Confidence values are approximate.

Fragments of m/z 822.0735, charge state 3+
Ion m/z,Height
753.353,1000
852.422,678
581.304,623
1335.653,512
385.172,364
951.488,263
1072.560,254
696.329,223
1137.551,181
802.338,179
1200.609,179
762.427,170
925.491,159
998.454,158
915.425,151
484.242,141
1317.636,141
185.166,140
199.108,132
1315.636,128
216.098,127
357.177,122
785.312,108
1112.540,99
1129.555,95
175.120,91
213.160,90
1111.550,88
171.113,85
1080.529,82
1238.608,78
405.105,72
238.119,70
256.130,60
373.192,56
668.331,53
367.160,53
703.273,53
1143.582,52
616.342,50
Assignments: {"175.120": "y1", "581.304": "y5", "696.329": "y6", "753.353": "y7", "852.422": "y8", "951.488": "y9", "1080.529": "y10", "1137.551": "y11", "1238.608": "y12", "1335.653": "y13", "668.331": "y13^2", "213.160": "b2", "373.192": "b3", "802.338": "b7", "915.425": "b8", "1129.555": "b10", "1317.636": "y13-H2O", "785.312": "b7-NH3", "998.454": "b9-H2O", "1111.550": "b10-H2O", "1112.540": "b10-NH3", "185.166": "a2", "171.113": "PT-CO internal", "199.108": "PT internal", "238.119": "PTG-H2O internal", "256.130": "PTG internal", "385.172": "PTGE internal", "405.105": "C(cam)ED internal", "484.242": "PTGEV internal"}
Suggested sequence: VLC(cam)EDANITLPTGEVVGN(deam)GTTFR
Posterior probability: 0.99
Modifications: carbamidomethylation on C3 and deamidation on N18; Explained intensity: 82%; Bonds covered: 14 of 22; Precursor neutral mass: 2463.199 Da; Order not fixed by the main ion series: V1-L2, E4-N7, T9-L10, G19-F22

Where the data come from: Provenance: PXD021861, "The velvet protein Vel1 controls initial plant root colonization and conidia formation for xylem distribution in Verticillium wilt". Sample from Verticillium dahliae JR2. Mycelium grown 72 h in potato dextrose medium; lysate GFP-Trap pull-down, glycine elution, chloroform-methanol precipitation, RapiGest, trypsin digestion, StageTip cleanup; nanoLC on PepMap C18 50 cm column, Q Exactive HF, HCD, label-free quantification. The sample: strain: JR2; material: mycelium; medium: potato dextrose medium; time: 72 h growth; extract: GFP-Trap affinity pull-down. The proteins were cleaved with trypsin. Instrument of acquisition: Q Exactive HF. The peak lists were processed by MaxQuant, which moves fragments of known charge to their 1+ m/z.